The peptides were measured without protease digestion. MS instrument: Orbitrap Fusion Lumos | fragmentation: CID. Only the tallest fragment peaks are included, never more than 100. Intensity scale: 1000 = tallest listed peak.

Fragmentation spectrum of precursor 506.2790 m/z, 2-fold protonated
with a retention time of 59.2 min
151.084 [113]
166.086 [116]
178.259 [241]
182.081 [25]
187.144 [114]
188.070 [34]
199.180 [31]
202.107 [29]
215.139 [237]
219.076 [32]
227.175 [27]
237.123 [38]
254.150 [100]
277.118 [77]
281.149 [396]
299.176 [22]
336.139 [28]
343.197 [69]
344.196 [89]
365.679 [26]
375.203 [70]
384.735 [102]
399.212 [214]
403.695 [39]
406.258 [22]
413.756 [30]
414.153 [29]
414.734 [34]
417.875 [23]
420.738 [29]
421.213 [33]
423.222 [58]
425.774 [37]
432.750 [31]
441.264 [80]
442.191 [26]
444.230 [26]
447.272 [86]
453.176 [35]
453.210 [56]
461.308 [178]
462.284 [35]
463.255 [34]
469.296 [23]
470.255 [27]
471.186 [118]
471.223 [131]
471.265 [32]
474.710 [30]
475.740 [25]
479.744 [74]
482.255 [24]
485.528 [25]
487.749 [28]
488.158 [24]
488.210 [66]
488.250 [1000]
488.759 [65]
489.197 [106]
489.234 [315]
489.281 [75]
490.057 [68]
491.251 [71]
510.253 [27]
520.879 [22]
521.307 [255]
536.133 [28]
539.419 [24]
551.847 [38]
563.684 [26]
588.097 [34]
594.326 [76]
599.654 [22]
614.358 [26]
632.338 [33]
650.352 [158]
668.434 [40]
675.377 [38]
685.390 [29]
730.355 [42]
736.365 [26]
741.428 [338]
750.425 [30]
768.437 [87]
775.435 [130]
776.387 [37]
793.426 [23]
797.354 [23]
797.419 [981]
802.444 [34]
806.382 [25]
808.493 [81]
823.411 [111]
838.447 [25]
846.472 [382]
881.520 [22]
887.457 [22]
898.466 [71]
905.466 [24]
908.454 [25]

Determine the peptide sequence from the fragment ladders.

The neutral mass of the precursor (m/z 506.2790, 2+) is 1010.543 Da.

Beginning at water plus a proton (19.018), read the y ions from the C-terminus:
y1 166.086: +147.068 = F
y2 237.123: +71.037 = A
y(n) 521.307: +284.184 = a mass that would fit K + R
y(n) 650.352: +129.045 = E
y(n) 797.419: +147.067 = F
y(n) 898.466: +101.047 = T
Gap between the last y ion and the whole peptide (MH+): 113.08 = L/I

b ladder, read from the N-terminal end, beginning with a proton (1.007):
b2 215.139: +214.132 = a mass that would fit L/I + T
b4 491.251: +276.112 = a mass that would fit E + F
b(n) 775.435: +284.184 = a mass that would fit K + R
b(n) 846.472: +71.037 = A
MH+ minus water minus the last b ion: 147.07 = F

That gives LTFE{284.184}AF; these steps do not settle the rest. Leu and Ile weigh the same, so both are written L.

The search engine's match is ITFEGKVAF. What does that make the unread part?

The gap of 284.184 is GKV, calculated 284.185.
Total: 1010.544 Da calculated, 1010.543 Da from the precursor.

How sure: confident
Interpreted peaks: y1 (166.086), a2 (187.144), b2 (215.139), y2 (237.123), b3-H2O (344.196), y7++ (399.212), b8-H2O++ (414.734), a4 (463.255), b4 (491.251), y5 (521.307), y6-H2O (632.338), y6 (650.352), b7 (775.435), y7 (797.419), b8 (846.472), y8 (898.466)